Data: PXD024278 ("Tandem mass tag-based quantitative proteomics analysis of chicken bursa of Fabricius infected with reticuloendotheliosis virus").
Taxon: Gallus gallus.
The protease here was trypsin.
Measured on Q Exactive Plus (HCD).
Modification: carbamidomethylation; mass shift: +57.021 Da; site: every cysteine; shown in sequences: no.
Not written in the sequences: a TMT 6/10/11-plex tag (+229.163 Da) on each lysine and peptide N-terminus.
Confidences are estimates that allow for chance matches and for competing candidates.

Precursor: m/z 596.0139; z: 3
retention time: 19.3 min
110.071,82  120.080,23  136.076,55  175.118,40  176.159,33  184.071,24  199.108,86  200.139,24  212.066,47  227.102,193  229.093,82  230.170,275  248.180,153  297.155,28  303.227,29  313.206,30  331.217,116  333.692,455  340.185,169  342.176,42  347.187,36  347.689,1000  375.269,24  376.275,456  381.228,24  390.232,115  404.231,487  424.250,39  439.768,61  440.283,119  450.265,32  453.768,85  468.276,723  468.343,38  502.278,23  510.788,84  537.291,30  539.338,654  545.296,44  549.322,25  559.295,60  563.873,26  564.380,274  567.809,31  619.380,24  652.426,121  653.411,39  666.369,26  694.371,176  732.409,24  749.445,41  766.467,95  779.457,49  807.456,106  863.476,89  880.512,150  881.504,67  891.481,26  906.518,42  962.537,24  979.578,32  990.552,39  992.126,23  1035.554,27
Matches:
- THPELVNNLYK - firm, 99%
Chemical formula: C76[13C]8H134N18[15N]2O22
Monoisotopic mass: 1785.0191 Da
Explained intensity: 75%
Cleavages seen: 9 of 10
Source protein: Protein-L-isoaspartate O-methyltransferase (PCMT1L, A0A1D5PIN1)
Location: 29-39
Protein's organism: Gallus gallus
Measured neutral mass: 1785.020 Da
Order taken from the database: P3-E4
Peak annotations: 110.071 [Imm-H]; 136.076 [Imm-Y]; 199.108 [internal PE-CO]; 227.102 [internal PE]; 229.093 [internal NN]; 230.170 [intact tag]; 331.217 [b_1]; 340.185 [internal PEL]; 342.176 [internal NNL]; 347.689 [b_4++]; 376.275 [y_1]; 404.231 [b_5++]; 440.283 [a_2]; 450.265 [b_2-H2O]; 453.768 [b_6++]; 468.276 [b_2]; 502.278 [b_7-NH3++]; 510.788 [b_7++]; 539.338 [y_2]; 559.295 [b_8-NH3++]; 567.809 [b_8++]; 652.426 [y_3]; 694.371 [b_4]; 749.445 [y_4-NH3]; 766.467 [y_4]; 779.457 [a_5]; 807.456 [b_5]; 863.476 [y_5-NH3]; 880.512 [y_5]; 906.518 [b_6]; 979.578 [y_6]